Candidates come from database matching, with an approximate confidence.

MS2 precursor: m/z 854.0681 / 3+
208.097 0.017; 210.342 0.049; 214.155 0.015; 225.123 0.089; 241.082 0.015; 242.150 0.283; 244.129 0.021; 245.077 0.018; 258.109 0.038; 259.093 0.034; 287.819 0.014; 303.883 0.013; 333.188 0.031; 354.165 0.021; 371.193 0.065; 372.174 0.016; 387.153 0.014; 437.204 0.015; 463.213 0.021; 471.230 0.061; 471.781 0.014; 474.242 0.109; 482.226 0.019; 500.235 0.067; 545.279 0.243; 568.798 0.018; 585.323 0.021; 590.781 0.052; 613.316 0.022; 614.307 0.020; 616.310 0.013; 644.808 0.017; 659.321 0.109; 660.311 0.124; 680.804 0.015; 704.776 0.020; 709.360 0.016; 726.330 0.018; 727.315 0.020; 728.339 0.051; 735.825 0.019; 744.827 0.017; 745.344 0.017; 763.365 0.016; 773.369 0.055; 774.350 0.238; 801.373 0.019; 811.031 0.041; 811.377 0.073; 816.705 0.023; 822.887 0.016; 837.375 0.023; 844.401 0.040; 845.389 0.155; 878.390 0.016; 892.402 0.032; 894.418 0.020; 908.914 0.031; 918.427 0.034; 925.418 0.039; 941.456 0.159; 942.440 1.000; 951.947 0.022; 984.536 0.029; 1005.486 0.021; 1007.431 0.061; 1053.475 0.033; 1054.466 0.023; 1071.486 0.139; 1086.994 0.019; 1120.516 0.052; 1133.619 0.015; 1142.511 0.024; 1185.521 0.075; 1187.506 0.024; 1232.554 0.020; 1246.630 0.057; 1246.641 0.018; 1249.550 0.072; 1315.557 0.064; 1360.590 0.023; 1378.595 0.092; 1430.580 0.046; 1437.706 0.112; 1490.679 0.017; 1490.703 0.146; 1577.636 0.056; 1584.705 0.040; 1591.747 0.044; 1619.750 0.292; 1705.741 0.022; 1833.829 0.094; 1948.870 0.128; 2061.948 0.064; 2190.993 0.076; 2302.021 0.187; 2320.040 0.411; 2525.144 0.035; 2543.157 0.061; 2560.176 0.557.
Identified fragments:
y4	474.242
y5	545.279
y6	659.321
y7	773.369
y8	844.401
y9	941.456
y9²⁺	471.230
y11	1185.521
b2	242.150
b3	371.193
b4	500.235
b5	613.316
b6	728.339
b8	984.536
b10	1246.630
b12	1490.703
b13	1619.750
b15²⁺	894.418
y10-NH3	1053.475
y19-NH3²⁺	1086.994
y20-NH3	2302.021
b2-NH3	225.123
b3-NH3	354.165
b4-H2O	482.226
b13-H2O²⁺	801.373
b16-H2O²⁺	942.440
a2	214.155
a5	585.323
a13	1591.747
precursor	2560.176
internal EE-H2O	241.082
internal DK	244.129
internal DE	245.077
internal QE	258.109
internal EE	259.093
internal EEI	372.174
internal QEE	387.153
Best match: LQEEIDKKFDEDEPANNAGQNR (prob. 99%)
Monoisotopic mass: 2559.1837 Da; Explained intensity: 57%; From protein: Uncharacterized protein (NVIE_027010, A0A060HNE0); Protein's organism: Nitrososphaera viennensis; Stretches of unproven order: L1-Q2, F9-D10, G19-R22

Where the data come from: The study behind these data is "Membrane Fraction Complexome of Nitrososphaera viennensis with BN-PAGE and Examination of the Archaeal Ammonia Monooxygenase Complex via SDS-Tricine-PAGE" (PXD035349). Source organism: Nitrososphaera viennensis EN76. The sample: strain: EN76; material: membrane fraction; medium: freshwater medium with ammonium chloride and pyruvate; setting: continuous bioreactor culture; extract: n-dodecyl-beta-D-maltoside solubilised membrane proteins, gel bands. Proteolytic enzyme: trypsin. Acquired on Q Exactive HF. Fragment peaks have been charge-reduced to 1+ wherever their charge could be determined.